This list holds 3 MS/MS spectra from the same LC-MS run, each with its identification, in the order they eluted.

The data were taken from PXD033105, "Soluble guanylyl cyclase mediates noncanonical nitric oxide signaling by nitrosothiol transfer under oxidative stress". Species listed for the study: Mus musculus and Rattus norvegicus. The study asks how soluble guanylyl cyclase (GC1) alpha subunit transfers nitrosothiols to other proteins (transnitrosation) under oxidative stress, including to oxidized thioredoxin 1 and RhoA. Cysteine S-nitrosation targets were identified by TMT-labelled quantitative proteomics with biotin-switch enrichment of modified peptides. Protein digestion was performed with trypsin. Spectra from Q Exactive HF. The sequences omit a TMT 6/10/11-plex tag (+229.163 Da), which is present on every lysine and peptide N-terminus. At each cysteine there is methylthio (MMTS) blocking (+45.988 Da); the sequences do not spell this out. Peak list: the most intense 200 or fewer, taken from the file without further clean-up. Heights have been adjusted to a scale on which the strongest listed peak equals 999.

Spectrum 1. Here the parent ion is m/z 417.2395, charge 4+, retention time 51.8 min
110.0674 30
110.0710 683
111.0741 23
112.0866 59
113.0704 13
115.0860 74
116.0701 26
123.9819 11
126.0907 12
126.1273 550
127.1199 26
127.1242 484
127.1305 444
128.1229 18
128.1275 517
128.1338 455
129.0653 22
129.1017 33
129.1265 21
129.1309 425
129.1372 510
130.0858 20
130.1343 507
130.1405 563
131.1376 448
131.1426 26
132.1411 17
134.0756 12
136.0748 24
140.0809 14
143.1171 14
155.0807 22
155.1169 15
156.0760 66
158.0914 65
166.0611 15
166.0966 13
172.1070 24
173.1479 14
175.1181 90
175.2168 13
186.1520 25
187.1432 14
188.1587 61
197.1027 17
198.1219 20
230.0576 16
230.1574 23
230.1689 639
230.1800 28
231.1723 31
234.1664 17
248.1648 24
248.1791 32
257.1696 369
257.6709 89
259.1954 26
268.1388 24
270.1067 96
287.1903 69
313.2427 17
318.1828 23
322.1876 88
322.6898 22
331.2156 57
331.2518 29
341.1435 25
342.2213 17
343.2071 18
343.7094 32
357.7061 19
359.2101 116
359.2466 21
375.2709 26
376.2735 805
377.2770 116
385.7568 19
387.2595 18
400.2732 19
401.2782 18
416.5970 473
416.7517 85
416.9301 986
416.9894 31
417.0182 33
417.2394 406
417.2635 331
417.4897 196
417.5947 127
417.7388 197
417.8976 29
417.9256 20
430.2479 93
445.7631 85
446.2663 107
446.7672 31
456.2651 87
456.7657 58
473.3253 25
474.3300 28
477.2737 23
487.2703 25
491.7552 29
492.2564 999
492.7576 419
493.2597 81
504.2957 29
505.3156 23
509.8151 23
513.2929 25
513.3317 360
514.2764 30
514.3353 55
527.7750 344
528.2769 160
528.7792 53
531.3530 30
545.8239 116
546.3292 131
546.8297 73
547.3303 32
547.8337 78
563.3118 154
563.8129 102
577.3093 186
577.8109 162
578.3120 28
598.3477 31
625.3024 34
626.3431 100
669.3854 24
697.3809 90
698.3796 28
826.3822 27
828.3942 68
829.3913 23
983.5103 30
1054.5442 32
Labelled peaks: 376.2735: y1 | 513.3317: y2 | 257.1696: y2²⁺ | 342.2213: y4²⁺ | 318.1828: y7³⁺ | 359.2101: b1 | 430.2479: b2 | 487.2703: b3 | 322.1876: b4²⁺ | 357.7061: b5²⁺ | 983.5103: b8 | 492.2564: b8²⁺ | 1054.5442: b9 | 527.7750: b9²⁺ | 577.3093: b10²⁺ | 359.2466: y1-NH3 | 626.3431: b4-NH3 | 697.3809: b5-NH3 | 331.2156: a1 | 417.2394: prec⁴⁺ | 129.0653: AG internal | 155.0807: PG internal | 270.1067: PGD internal | 341.1435: APGD internal | 110.0710: immonium H | 112.0866: immonium R-NH3 | 230.1689: tag ion | 126.1273: reporter | 127.1199: reporter | 127.1242: reporter | 127.1305: reporter | 128.1229: reporter | 128.1275: reporter | 128.1338: reporter | 129.1265: reporter | 129.1309: reporter | 129.1372: reporter | 130.1343: reporter | 130.1405: reporter | 131.1376: reporter | 131.1426: reporter | 111.0741: immonium H isotope | 132.1411: reporter isotope | 231.1723: tag ion isotope | 257.6709: y2²⁺ isotope | 322.6898: b4²⁺ isotope | 377.2770: y1 isotope | 417.4897: prec⁴⁺ isotope | 417.7388: prec⁴⁺ 2nd isotope | 492.7576: b8²⁺ isotope | 493.2597: b8²⁺ 2nd isotope | 514.3353: y2 isotope | 528.2769: b9²⁺ isotope | 528.7792: b9²⁺ 2nd isotope | 577.8109: b10²⁺ isotope | 578.3120: b10²⁺ 2nd isotope | 698.3796: b5-NH3 isotope
Candidate sequences:
  EAGRAPGDAVHK, probability 99%
Calculated mass: 1664.9364 Da | Order not shown by the fragments: P6-D8

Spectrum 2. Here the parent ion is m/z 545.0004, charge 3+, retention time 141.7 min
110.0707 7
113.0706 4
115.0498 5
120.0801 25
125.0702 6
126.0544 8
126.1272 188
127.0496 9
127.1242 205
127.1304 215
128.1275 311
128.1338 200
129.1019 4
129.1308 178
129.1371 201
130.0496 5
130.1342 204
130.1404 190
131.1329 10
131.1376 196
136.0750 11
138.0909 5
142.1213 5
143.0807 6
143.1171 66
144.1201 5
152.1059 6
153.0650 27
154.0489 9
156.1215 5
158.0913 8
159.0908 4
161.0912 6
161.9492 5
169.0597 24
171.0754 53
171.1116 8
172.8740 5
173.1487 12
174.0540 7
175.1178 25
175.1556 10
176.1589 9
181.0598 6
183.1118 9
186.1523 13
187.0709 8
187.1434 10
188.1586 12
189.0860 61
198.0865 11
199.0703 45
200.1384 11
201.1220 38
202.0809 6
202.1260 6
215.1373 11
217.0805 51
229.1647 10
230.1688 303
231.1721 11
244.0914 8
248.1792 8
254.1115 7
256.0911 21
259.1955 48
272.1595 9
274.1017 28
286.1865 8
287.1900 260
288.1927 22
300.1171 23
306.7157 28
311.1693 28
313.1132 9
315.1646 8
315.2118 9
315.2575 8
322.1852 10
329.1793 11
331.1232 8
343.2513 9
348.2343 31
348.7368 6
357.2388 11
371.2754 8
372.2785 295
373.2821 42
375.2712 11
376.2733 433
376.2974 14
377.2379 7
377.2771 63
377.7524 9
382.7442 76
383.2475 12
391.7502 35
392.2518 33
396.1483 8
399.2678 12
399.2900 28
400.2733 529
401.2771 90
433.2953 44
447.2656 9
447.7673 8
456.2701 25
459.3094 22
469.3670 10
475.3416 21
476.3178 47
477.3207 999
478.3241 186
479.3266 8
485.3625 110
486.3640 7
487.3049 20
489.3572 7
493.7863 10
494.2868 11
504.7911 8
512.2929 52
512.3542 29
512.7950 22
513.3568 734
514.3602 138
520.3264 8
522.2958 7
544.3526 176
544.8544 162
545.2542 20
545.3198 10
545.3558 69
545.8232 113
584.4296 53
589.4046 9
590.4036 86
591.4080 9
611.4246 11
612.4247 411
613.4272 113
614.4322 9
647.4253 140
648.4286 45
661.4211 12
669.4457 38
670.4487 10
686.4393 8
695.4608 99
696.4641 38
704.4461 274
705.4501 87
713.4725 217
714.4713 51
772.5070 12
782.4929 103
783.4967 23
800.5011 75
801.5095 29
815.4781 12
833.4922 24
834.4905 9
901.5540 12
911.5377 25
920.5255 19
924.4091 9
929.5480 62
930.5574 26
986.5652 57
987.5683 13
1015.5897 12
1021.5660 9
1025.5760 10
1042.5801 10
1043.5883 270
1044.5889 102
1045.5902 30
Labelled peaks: 376.2733: y1 | 477.3207: y2 | 590.4036: y3 | 647.4253: y4 | 704.4461: y5 | 833.4922: y6 | 920.5255: y7 | 1021.5660: y8 | 287.1900: b1 | 400.2733: b2 | 513.3568: b3 | 612.4247: b4 | 713.4725: b5 | 800.5011: b6 | 929.5480: b7 | 986.5652: b8 | 1043.5883: b9 | 459.3094: y2-H2O | 315.2118: y4-H2O²⁺ | 686.4393: y5-H2O | 815.4781: y6-H2O | 695.4608: b5-H2O | 782.4929: b6-H2O | 911.5377: b7-H2O | 1025.5760: b9-H2O | 259.1955: a1 | 372.2785: a2 | 485.3625: a3 | 584.4296: a4 | 772.5070: a6 | 901.5540: a7 | 1015.5897: a9 | 115.0498: GG internal | 143.1171: GI-CO internal | 161.0912: TS-CO internal | 169.0597: EG-H2O internal | 171.0754: TS-H2O internal | 171.1116: GI internal | 183.1118: VT-H2O internal | 187.0709: EG internal | 187.1434: IT-CO internal | 189.0860: TS internal | 199.0703: SE-H2O internal | 201.1220: VT internal | 215.1373: IT internal | 217.0805: SE internal | 244.0914: EGG internal | 256.0911: SEG-H2O internal | 272.1595: GIT internal | 274.1017: SEG internal | 329.1793: GGIT internal | 331.1232: SEGG internal | 230.1688: tag ion | 126.1272: reporter | 127.1242: reporter | 127.1304: reporter | 128.1275: reporter | 128.1338: reporter | 129.1308: reporter | 129.1371: reporter | 130.1342: reporter | 130.1404: reporter | 131.1329: reporter | 131.1376: reporter | 144.1201: GI-CO internal isotope | 202.1260: VT internal isotope | 231.1721: tag ion isotope | 288.1927: b1 isotope | 373.2821: a2 isotope | 377.2771: y1 isotope | 401.2771: b2 isotope | 478.3241: y2 isotope | 479.3266: y2 2nd isotope | 486.3640: a3 isotope | 514.3602: b3 isotope | 591.4080: y3 isotope | 613.4272: b4 isotope | 614.4322: b4 2nd isotope | 648.4286: y4 isotope | 696.4641: b5-H2O isotope | 705.4501: y5 isotope | 714.4713: b5 isotope | 783.4967: b6-H2O isotope | 801.5095: b6 isotope | 834.4905: y6 isotope | 930.5574: b7 isotope | 987.5683: b8 isotope | 1044.5889: b9 isotope | 1045.5902: b9 2nd isotope
Candidate sequences:
  GILVTSEGGITK, probability 99%
Calculated mass: 1631.9864 Da | Source protein: Enoyl-CoA delta isomerase 2 (Eci2, Q5XIC0) | Organism: Rattus norvegicus | Order not shown by the fragments: none

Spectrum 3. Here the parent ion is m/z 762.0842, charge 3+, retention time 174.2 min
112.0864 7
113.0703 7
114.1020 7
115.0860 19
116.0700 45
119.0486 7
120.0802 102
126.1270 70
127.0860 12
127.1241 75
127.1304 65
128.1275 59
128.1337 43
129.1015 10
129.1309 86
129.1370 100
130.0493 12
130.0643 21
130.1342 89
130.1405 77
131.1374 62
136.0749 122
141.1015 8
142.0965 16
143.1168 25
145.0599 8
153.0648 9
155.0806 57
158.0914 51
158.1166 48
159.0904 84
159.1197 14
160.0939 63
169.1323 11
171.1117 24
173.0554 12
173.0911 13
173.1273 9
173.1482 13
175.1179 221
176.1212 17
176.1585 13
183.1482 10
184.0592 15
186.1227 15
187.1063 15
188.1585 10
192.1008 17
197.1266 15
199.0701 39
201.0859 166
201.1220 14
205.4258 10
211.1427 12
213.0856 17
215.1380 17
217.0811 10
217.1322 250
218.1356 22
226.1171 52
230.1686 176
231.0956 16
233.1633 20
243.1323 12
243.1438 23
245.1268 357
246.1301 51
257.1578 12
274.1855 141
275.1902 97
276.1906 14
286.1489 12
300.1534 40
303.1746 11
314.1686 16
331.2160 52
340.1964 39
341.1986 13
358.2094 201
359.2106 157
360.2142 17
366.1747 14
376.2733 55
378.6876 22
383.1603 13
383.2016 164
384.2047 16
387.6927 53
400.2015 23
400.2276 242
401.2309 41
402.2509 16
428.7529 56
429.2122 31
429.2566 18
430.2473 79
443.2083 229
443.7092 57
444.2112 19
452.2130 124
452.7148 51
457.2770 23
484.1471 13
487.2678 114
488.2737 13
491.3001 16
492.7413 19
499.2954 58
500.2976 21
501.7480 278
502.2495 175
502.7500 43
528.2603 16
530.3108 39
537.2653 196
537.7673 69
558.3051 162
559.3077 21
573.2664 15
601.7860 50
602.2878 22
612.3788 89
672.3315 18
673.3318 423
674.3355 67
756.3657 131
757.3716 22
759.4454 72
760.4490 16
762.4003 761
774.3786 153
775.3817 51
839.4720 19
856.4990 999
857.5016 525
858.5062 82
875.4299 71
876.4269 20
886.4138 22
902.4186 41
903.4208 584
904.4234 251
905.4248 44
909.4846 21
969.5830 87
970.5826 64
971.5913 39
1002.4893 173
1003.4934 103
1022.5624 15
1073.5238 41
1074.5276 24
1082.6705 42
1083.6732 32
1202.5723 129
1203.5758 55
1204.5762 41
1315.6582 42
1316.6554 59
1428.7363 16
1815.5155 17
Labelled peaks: 175.1179: y1 | 303.1746: y3 | 400.2276: y4 | 499.2954: y5 | 612.3788: y6 | 759.4454: y7 | 856.4990: y8 | 428.7529: y8²⁺ | 969.5830: y9 | 1082.6705: y10 | 430.2473: b2 | 487.2678: b3 | 558.3051: b4 | 673.3318: b5 | 774.3786: b6 | 903.4208: b7 | 1002.4893: b8 | 1073.5238: b9 | 1202.5723: b10 | 1315.6582: b11 | 1428.7363: b12 | 158.0914: y1-NH3 | 286.1489: y3-NH3 | 383.2016: y4-NH3 | 839.4720: y8-NH3 | 756.3657: b6-H2O | 331.2160: a1 | 402.2509: a2 | 530.3108: a4 | 875.4299: a7 | 127.0860: PG-CO internal | 143.1168: VA-CO internal | 155.0806: PG internal | 169.1323: VP-CO internal | 171.1117: VA internal | 173.0911: AE-CO internal | 183.1482: LP-CO internal | 197.1266: VP internal | 199.0701: DT-H2O internal | 201.0859: AE internal | 211.1427: LP internal | 213.0856: TE-H2O internal | 215.1380: EL-CO internal | 217.0811: DT internal | 217.1322: PF-CO internal | 226.1171: PGA internal | 231.0956: TE internal | 243.1323: EL internal | 245.1268: PF internal | 300.1534: EVA internal | 314.1686: AEL internal | 358.2094: LPF internal | 457.2770: PFLV internal | 112.0864: immonium R-NH3 | 120.0802: immonium F | 230.1686: tag ion | 126.1270: reporter | 127.1241: reporter | 127.1304: reporter | 128.1275: reporter | 128.1337: reporter | 129.1309: reporter | 129.1370: reporter | 130.1342: reporter | 130.1405: reporter | 131.1374: reporter | 176.1212: y1 isotope | 218.1356: PF-CO internal isotope | 246.1301: PF internal isotope | 384.2047: y4-NH3 isotope | 401.2309: y4 isotope | 429.2566: y8²⁺ isotope | 488.2737: b3 isotope | 500.2976: y5 isotope | 559.3077: b4 isotope | 674.3355: b5 isotope | 757.3716: b6-H2O isotope | 760.4490: y7 isotope | 775.3817: b6 isotope | 857.5016: y8 isotope | 858.5062: y8 2nd isotope | 876.4269: a7 isotope | 904.4234: b7 isotope | 905.4248: b7 2nd isotope | 970.5826: y9 isotope | 971.5913: y9 2nd isotope | 1003.4934: b8 isotope | 1074.5276: b9 isotope | 1083.6732: y10 isotope | 1203.5758: b10 isotope | 1204.5762: b10 2nd isotope | 1316.6554: b11 isotope
Candidate sequences:
  EAGADTEVAELLPFLVPGAR, probability 99%
Calculated mass: 2283.2314 Da | Source protein: Protein HGH1 homolog (Hgh1, Q6AY79) | Organism: Rattus norvegicus | Order not shown by the fragments: E1-A2, G18-A19